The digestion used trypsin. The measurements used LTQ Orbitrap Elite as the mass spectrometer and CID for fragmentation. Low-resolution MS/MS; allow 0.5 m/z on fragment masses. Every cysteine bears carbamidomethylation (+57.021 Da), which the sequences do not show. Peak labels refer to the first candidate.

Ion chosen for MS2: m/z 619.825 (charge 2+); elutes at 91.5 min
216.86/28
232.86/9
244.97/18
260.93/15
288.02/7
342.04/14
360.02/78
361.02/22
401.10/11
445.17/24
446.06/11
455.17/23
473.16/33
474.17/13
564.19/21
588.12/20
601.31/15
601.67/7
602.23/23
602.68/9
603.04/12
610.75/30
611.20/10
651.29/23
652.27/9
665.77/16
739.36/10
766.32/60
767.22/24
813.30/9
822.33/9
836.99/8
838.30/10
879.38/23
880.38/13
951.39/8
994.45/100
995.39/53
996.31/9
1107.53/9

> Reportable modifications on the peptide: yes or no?
No, there is none to report.

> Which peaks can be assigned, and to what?
y2 +LR 288.02
y3 +L 401.10
y4 +Y 564.19
y5 +S 651.29
y6 +D 766.32
y7 +L 879.38
y8 +D 994.45
y9 +L 1107.53
b2 +ML 244.97
b3 +D 360.02
b4 +L 473.16
b5 +D 588.12
b7 +SY 838.30
b8 +L 951.39
b3-H2O 342.04
b4-H2O 455.17
a4 445.17
precursor-H2O²⁺ 610.75
b3+i 361.02
b4+i 474.17
y5+i 652.27
y6+i 767.22
y7+i 880.38
y8+i 995.39

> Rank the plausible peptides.
MLDLDSYLLR
Probability correct: 99%